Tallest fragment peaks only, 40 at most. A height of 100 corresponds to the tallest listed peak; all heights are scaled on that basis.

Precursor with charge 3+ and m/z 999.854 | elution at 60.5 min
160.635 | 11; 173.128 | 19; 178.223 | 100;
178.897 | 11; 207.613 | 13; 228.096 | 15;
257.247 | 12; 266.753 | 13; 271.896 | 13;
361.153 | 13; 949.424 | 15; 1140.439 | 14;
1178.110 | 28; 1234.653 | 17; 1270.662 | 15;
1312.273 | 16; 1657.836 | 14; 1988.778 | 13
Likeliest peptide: TVEEAIGEADIVITATGNKDIITLDHMK 60%
Matched peaks:
mz,ion
1178.110,b23²⁺
173.128,a2
1234.653,b24²⁺
1657.836,y15

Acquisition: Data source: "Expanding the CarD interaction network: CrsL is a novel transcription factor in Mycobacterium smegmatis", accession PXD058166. Organism of origin: Mycolicibacterium smegmatis. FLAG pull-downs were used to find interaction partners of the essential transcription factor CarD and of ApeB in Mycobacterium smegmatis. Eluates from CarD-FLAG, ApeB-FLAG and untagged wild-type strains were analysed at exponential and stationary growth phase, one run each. Recorded for this sample: material: cells; genotype: ApeB-FLAG; treatment: anhydrotetracycline induction; dose: 10 ng/mL anhydrotetracycline; time: stationary phase (24 h); medium: Middlebrook 7H9 with 0.2% glycerol and 0.05% Tween 80; extract: anti-FLAG immunoprecipitation eluate. Cleaved with trypsin. Instrument and fragmentation method: Orbitrap Fusion Lumos, HCD.